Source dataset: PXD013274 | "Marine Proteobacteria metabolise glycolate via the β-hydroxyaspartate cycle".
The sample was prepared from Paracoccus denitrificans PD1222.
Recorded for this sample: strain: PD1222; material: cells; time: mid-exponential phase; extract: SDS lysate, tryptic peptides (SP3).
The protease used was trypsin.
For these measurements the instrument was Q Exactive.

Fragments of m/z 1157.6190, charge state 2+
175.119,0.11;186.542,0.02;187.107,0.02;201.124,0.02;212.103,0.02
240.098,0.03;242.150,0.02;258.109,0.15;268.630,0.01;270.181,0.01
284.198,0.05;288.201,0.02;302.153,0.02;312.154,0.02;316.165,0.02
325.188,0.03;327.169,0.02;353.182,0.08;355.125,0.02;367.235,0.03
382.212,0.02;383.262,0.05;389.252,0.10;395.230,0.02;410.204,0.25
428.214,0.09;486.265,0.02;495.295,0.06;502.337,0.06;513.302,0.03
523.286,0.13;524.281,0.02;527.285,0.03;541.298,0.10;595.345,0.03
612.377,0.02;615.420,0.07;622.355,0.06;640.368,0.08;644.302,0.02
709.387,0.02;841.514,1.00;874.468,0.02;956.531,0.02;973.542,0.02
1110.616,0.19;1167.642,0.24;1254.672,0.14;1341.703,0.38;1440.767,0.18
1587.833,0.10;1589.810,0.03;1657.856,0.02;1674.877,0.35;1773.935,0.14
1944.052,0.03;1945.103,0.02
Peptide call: EQIGLVSFVSSGPGDPELLTLR
Reliability: confident
Mods: none | Elemental formula: C103H168N26O34 | Calculated monoisotopic mass: 2313.2216 Da | Precursor mass error: +0.8 ppm | Bond coverage: 17 of 21 | Source protein: uroporphyrinogen-III C-methyltransferase (Pden_2556, A1B549) | Protein positions: 3-24 | Species: Paracoccus denitrificans | Precursor neutral mass: 2313.223 Da | Residues whose order the peaks leave open: E1-Q2, P13-D15, P16-E17
Peak identities:
y1 175.12
int(VS) 187.11
int(GPG) 212.10
b2-18 240.10
int(QI) 242.15
b2 258.11
int(GLV) 270.18
int(IGL) 284.20
y2 288.20
b3-18 353.18
y3 389.25
b4-18 410.20
b4 428.21
y4 502.34
a5 513.30
b5-18 523.29
b5 541.30
a6 612.38
y5 615.42
b6-18 622.36
b6 640.37
b7-18 709.39
y7 841.51
b8 874.47
b9 973.54
y10 1110.62
y11 1167.64
y12 1254.67
y13 1341.70
y14 1440.77
y15 1587.83
y16-17 1657.86
y16 1674.88
y17 1773.94
y19 1944.05